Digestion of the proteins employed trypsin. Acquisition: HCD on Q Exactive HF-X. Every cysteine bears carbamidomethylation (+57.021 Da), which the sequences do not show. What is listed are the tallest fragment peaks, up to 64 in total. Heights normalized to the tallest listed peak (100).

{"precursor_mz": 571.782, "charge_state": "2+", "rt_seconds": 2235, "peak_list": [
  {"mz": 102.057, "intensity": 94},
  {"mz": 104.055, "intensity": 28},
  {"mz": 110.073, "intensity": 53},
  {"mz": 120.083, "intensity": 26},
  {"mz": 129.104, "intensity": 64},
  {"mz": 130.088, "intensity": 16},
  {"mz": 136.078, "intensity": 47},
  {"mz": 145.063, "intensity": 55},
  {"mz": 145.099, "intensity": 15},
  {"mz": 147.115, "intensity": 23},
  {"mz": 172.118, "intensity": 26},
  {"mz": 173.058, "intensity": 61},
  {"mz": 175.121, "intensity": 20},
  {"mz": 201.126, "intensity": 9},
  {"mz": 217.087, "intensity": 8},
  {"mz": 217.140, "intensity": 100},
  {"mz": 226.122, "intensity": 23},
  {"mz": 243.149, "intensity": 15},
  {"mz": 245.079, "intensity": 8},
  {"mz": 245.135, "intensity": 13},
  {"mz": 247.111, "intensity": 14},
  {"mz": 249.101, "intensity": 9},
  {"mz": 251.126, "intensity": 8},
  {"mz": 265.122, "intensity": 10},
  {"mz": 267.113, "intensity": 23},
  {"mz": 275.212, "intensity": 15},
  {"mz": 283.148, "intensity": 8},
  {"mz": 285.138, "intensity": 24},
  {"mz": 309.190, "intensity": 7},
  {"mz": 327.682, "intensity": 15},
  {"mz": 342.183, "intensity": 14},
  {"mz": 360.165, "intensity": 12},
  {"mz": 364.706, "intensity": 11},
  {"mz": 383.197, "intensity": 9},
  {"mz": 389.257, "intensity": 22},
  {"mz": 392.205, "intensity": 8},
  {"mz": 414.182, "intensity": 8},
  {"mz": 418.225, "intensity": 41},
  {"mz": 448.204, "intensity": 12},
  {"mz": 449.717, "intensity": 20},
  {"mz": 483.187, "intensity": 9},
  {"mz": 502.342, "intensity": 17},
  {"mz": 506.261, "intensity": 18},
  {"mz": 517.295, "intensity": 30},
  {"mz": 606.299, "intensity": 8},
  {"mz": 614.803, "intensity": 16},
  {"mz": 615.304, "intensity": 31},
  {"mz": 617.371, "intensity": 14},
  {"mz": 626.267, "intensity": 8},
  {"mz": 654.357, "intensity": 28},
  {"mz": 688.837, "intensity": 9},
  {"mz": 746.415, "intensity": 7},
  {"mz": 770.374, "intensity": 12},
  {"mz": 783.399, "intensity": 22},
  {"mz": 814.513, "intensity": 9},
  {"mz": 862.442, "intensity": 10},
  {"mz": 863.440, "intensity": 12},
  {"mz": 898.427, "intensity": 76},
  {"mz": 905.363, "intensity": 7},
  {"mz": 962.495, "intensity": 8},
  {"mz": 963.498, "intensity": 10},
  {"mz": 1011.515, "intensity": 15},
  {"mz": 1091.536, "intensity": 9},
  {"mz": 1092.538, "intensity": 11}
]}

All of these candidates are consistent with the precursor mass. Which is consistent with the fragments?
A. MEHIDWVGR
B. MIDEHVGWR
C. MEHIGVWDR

Option: B; peptide: MIDEHVGWR.

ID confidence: very strong
Labelled peaks: 175.121: y1, 418.225: y3, 517.295: y4, 654.357: y5, 327.682: y5^2, 783.399: y6, 392.205: y6^2, 898.427: y7, 449.717: y7^2, 1011.515: y8, 506.261: y8^2, 245.135: b2, 360.165: b3, 626.267: b5, 383.197: y6-H2O^2, 217.140: a2, 102.057: imm. E, 104.055: imm. M, 110.073: imm. H